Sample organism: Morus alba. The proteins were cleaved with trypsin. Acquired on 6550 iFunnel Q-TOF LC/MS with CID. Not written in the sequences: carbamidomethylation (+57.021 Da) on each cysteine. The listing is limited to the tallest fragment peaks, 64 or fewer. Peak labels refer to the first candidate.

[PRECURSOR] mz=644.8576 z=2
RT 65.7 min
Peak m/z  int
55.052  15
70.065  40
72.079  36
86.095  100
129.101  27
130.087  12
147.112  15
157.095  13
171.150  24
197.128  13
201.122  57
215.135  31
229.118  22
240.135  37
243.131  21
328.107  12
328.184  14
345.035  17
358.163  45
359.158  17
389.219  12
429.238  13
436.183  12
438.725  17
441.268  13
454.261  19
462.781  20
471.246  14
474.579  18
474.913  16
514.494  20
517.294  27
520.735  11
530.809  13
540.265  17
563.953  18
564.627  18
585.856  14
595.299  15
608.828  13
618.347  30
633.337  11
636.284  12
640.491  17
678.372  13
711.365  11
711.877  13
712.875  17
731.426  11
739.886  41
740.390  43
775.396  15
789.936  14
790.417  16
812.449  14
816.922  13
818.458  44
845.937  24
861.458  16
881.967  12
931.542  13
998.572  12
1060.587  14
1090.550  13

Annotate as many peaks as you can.
147.112 -> y1 +K, 517.294 -> y4 +ELQ, 618.347 -> y5 +T, 731.426 -> y6 +I, 818.458 -> y7 +S, 931.542 -> y8 +L, 1060.587 -> y9 +E, 229.118 -> b2 +DI, 358.163 -> b3 +E, 471.246 -> b4 +L, 129.101 -> y1-18, 130.087 -> y1-17, 540.265 -> b5-18, 201.122 -> a2, 86.095 -> immonium L/I

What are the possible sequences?
DIELSITELQK, confident

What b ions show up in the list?
b2, b3 and b4.

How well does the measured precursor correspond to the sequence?
Expected m/z 644.8534; deviation +6.6 ppm.